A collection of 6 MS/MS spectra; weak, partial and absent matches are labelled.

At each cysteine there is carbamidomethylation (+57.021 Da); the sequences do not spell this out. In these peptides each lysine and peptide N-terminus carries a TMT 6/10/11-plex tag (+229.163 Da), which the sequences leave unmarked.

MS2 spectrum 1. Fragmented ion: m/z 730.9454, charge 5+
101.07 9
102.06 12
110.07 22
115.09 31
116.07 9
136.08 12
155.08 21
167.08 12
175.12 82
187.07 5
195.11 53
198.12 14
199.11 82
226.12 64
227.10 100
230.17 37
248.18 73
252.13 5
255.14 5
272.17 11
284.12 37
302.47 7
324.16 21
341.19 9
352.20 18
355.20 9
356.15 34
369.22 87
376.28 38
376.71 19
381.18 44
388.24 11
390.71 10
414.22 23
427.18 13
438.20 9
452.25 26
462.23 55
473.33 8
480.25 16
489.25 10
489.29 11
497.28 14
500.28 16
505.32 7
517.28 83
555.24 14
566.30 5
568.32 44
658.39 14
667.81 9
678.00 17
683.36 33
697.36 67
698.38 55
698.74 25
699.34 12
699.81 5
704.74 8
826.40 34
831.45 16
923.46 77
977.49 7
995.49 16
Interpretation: no confident match

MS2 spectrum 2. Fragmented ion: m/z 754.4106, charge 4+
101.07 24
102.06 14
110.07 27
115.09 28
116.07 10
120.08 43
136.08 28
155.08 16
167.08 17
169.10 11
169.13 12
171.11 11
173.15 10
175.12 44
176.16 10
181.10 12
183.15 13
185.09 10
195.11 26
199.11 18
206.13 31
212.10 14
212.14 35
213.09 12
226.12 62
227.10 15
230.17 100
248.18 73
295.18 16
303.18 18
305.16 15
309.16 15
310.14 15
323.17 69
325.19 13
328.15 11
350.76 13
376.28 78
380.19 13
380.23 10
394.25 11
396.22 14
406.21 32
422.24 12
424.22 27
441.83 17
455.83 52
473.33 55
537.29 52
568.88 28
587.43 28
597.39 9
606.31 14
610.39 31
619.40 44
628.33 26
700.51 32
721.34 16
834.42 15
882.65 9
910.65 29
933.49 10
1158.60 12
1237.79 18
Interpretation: unidentified

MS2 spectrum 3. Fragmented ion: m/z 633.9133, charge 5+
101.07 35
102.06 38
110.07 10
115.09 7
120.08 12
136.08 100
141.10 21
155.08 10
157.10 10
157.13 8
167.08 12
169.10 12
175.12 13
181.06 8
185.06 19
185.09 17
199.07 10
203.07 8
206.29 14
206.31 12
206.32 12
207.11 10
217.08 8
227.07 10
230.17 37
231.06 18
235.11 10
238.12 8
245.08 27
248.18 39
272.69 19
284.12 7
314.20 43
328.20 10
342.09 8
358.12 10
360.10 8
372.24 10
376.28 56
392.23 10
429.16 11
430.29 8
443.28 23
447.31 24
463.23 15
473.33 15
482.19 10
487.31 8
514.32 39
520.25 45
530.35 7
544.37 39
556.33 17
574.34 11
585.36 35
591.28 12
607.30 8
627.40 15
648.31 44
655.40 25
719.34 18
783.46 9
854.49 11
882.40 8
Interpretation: unassigned

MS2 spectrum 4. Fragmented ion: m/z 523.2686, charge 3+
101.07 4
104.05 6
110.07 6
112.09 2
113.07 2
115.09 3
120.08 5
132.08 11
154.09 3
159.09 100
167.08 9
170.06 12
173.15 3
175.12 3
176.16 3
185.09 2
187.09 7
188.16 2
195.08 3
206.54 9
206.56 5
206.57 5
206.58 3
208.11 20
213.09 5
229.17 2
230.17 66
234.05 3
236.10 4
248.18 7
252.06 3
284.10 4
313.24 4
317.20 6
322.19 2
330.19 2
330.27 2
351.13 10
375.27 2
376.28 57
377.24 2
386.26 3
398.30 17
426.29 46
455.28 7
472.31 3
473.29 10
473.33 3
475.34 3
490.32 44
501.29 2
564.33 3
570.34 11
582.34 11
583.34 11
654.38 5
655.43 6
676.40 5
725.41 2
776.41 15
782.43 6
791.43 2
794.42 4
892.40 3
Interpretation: PVSS[+79.9663]PDWNK (85%) or PVS[+79.9663]SPDWNK (15%)
Annotated peaks (best match): imm. W at 159.09 | intact tag at 230.17 | y1 at 376.28 | b2 at 426.29 | y2 at 490.32 | a2 at 398.30 | b4-H3PO4 at 582.34 | y2-NH3 at 473.29 | y3 at 676.40 | internal PD at 213.09 | b6-H3PO4 at 794.42 | y2-H2O at 472.31 | b6 at 892.40 | internal PD-CO at 185.09 | y3-NH3(2+) at 330.19 | y4 at 791.43

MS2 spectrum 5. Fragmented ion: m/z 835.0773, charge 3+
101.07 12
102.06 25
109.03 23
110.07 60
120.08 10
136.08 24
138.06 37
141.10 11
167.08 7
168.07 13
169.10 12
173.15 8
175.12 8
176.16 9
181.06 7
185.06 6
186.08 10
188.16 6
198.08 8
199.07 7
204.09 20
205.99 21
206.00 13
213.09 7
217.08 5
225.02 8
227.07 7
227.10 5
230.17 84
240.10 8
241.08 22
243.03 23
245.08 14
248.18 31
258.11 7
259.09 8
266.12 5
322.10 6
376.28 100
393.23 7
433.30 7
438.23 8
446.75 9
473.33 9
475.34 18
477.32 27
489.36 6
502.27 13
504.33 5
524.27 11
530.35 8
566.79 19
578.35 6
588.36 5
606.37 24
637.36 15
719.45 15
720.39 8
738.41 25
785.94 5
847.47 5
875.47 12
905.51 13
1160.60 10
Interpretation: YMLTHQELAS[+79.9663]DGEIETK (99%)
Annotated peaks: y1 at 376.28 | intact tag at 230.17 | imm. H at 110.07 | y2 at 477.32 | b4 at 738.41 | imm. E at 102.06 | imm. Y at 136.08 | y3 at 606.37 | b7(2+) at 566.79 | y4 at 719.45 | b3 at 637.36 | y6 at 905.51 | b6(2+) at 502.27 | imm. Q at 101.07 | b5 at 875.47 | b2 at 524.27 | y9-H3PO4 at 1160.60 | b4-H2O at 720.39 | internal QE-H2O at 240.10 | b5(2+) at 438.23 | internal QE at 258.11 | b1 at 393.23 | y3-H2O at 588.36 | internal HQ at 266.12 | a5 at 847.47

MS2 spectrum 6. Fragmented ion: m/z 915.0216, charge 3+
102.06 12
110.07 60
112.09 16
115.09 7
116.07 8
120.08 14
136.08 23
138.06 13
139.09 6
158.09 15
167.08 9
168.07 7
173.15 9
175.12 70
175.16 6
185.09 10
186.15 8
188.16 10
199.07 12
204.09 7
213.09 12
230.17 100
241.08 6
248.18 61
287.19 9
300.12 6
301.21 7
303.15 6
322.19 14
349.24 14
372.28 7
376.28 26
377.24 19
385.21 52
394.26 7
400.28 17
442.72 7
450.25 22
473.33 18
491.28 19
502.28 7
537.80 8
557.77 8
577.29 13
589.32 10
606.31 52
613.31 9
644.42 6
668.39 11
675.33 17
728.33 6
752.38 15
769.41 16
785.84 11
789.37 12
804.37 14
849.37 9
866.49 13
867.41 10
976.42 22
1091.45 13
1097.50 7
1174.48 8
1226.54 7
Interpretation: no reliable match

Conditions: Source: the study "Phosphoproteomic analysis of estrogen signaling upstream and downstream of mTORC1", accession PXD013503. This sample is of Homo sapiens origin. MS used: Q Exactive.